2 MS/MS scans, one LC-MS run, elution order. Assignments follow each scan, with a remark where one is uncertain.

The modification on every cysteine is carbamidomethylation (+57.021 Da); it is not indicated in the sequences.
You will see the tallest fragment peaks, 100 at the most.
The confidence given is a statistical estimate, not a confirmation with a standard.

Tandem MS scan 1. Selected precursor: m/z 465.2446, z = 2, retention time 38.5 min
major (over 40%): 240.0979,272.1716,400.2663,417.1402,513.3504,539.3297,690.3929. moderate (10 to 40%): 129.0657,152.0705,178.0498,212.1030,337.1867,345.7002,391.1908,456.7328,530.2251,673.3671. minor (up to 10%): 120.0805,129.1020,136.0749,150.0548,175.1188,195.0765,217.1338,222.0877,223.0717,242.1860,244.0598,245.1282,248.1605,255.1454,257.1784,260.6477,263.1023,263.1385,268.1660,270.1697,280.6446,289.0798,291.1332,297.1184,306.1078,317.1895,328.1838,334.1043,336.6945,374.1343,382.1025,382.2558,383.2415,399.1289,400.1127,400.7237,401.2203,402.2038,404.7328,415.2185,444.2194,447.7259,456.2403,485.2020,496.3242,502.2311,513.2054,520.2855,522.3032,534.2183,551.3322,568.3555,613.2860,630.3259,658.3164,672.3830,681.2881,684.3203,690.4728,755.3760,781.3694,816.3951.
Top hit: unassigned

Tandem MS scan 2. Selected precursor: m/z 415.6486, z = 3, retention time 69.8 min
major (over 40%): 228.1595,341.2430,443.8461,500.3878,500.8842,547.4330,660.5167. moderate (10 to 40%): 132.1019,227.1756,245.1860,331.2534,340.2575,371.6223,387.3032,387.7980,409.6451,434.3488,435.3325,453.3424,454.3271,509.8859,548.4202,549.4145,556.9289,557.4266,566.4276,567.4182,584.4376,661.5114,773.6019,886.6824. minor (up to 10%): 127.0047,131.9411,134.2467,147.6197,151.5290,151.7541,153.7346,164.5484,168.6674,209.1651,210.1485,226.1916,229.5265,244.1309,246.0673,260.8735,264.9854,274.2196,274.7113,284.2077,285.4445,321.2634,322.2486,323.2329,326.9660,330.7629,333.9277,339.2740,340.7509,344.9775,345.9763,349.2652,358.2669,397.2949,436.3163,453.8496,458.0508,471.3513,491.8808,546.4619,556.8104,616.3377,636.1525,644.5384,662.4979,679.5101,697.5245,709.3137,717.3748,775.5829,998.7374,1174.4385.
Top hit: unknown

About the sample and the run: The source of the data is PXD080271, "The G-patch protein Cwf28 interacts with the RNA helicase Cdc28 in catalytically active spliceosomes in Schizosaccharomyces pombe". The origin of the sample is Schizosaccharomyces pombe. The study asks which proteins associate with the essential fission yeast G-patch protein Cwf28, to place it within the spliceosome. Native Cwf28-containing complexes were isolated by tandem affinity purification from a TAP-tagged strain and identified by LC-MS/MS. Two biological replicates were each measured in technical duplicate, with no control pulldown. Experimental condition: strain: h- cwf28-TAP::KanMX4; genotype: Cwf28 C-terminally TAP-tagged; material: tandem affinity purification eluate from cells; treatment: bait: Cwf28-TAP; medium: YE + 5S, 32 °C; extract: tandem affinity purification, tryptic digest. Digestion enzyme: trypsin. Instrument: LTQ Orbitrap Elite, HCD.